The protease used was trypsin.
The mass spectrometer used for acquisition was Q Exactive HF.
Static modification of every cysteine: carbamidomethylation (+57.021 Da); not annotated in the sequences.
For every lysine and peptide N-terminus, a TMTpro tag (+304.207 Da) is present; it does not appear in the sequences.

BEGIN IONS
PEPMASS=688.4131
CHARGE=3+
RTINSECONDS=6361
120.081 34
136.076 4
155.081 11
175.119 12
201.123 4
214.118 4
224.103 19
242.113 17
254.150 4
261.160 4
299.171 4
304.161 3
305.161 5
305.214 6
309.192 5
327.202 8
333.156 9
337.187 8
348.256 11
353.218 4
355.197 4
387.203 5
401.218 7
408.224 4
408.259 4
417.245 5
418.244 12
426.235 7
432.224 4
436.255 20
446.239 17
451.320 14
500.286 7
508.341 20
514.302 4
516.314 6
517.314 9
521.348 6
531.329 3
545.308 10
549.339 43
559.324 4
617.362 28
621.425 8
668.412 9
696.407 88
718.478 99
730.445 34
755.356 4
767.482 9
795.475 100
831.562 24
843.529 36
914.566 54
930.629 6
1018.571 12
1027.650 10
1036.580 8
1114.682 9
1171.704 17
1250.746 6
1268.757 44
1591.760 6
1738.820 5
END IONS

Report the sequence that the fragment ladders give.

The precursor at m/z 688.4131 with charge 3+ has a neutral mass of 2062.217 Da.

In the y series, reading runs from the C-terminus and begins at water plus a proton (19.018):
y1 175.119: +156.101 = R
y2 304.161: +129.042 = E
y3 417.245: +113.084 = L/I
y4 516.314: +99.069 = V
y5 617.362: +101.048 = T
y6 730.445: +113.083 = L/I
y7 843.529: +113.084 = L/I
y8 914.566: +71.037 = A
y9 1027.650: +113.084 = L/I
y10 1114.682: +87.032 = S
y11 1171.704: +57.022 = G
y12 1268.757: +97.053 = P
Interval from the last y ion to the full peptide (MH+): 794.47 = an open gap

b ions in order from the N-terminus, measured from a proton (1.007):
b1 436.255: +435.248 = M with the terminal +304.21
b2 549.339: +113.084 = L/I
b3 696.407: +147.068 = F
b4 795.475: +99.068 = V
b ion 1036.580: +241.105 = an open gap

The peptide matched here is MIFVPGSIALLTVLER; its mass is calculated as 2062.219 Da. Caveat: nothing in these steps tells L from I.

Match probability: 99%
Peak annotations: b4 795.475, b3 696.407, y8 914.566, y12 1268.757, b2 549.339, y7 843.529, y6 730.445, immonium F 120.081, y5 617.362, b1 436.255, internal PGS-H2O 224.103, y11 1171.704, internal PGS 242.113, b7-H2O 1018.571, y1 175.119, internal PG 155.081, y9 1027.650, a4 767.482, y10 1114.682, a3 668.412, b7 1036.580, internal PGSIA 426.235, internal FVPG 401.218, y12-H2O 1250.746, y4 516.314, intact tag 305.214, a2 521.348, y3 417.245, internal IF 261.160, a1 408.259, internal PGSI 355.197, internal VPG 254.150, internal SI 201.123, b2-H2O 531.329, y2 304.161